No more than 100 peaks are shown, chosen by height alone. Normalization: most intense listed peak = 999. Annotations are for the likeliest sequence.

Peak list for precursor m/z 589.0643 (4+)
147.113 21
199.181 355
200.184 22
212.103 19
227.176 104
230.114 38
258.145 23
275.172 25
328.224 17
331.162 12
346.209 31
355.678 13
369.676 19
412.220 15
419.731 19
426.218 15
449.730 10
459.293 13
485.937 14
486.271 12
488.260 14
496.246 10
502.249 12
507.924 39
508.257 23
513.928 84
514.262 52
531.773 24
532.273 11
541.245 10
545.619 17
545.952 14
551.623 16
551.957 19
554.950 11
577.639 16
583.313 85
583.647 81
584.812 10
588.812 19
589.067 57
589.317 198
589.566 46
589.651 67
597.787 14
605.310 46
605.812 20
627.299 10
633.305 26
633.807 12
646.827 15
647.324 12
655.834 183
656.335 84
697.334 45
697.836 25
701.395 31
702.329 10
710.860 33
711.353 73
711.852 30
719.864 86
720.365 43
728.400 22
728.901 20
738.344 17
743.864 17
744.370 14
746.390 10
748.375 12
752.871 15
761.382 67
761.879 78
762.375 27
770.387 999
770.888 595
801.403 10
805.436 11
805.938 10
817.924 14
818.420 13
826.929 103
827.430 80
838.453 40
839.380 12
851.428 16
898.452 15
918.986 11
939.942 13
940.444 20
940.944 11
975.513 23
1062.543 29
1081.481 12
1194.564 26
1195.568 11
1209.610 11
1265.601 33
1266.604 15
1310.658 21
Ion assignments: 147.113: y1 | 258.145: y2-H2O | 449.730: y8²⁺ | 485.937: b12³⁺ | 486.271: b12³⁺ iso1 | 584.812: prec-NH3⁴⁺ | 589.067: prec⁴⁺ | 728.400: b12²⁺ | 728.901: b12²⁺ iso1 | 801.403: y7 | 805.436: b14²⁺ | 805.938: b14²⁺ iso1 | 898.452: y8
Leading candidate: IQRDVSHNHRLVPGPELEEK (toss-up)
Neutral mass: 2352.228 Da
Likely interfering peptide: LITQTFSHHNQLAQK [z=3] - 227.176: b2 | 275.172: y2 | 328.224: b3 | 346.209: y3 | 459.293: y4 | 701.395: y6 | 838.453: y7 | 975.513: y8 | 1062.543: y9 | 1209.610: y10 | 1310.658: y11

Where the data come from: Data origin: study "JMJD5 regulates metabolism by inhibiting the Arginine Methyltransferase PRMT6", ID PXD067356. Organisms in this study: Homo sapiens and Mus musculus. Recorded for this sample: genotype: JMJD5 catalytically dead mutant. The digestion used trypsin. The mass spectrometer used was Orbitrap Fusion Lumos, with HCD as the fragmentation method.